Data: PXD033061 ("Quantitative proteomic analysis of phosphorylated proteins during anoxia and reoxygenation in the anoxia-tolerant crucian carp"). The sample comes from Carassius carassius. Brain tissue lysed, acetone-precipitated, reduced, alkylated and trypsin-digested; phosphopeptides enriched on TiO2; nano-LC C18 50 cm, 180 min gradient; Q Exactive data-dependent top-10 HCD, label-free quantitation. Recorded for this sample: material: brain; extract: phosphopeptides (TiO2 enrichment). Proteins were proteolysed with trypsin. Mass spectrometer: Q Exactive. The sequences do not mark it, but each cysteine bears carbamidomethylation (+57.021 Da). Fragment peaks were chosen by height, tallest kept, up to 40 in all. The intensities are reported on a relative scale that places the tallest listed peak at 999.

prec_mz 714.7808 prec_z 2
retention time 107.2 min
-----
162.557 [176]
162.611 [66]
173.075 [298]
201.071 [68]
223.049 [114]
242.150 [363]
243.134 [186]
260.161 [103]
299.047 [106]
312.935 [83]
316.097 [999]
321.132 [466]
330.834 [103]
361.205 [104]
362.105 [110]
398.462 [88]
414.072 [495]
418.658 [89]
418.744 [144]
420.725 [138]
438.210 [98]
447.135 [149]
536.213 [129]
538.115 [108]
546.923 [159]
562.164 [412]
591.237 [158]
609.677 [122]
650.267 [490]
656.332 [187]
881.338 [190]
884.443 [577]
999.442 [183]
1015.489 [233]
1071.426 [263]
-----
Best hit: S(ph)MDMDISHATQI
Assignment confidence: 99%
Mods: phosphorylation on S1 | Chemical formula: C54H90N15O24PS2 | Calculated monoisotopic mass: 1427.5462 Da | Precursor error: +0.6 ppm | Cleavages seen: 6 of 11 | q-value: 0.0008 | Source protein: Neurofilament light polypeptide-like (LOC113038727, A0A6P6IWQ7) | Position in protein: 67-78 | Termini: one end was not made by the enzyme
Labelled peaks: y2 = 260.161, y3 = 361.205, y6 = 656.332, y8 = 884.443, y9 = 1015.489, b2 = 299.047, b3 = 414.072, y2-H2O = 242.150, y2-NH3 = 243.134, b2-H3PO4 = 201.071, b3-H3PO4 = 316.097, b4-H3PO4 = 447.135, b5-H3PO4 = 562.164, b10-H3PO4 = 1071.426, b10-H3PO4(2+) = 536.213, int(HATQ) = 438.210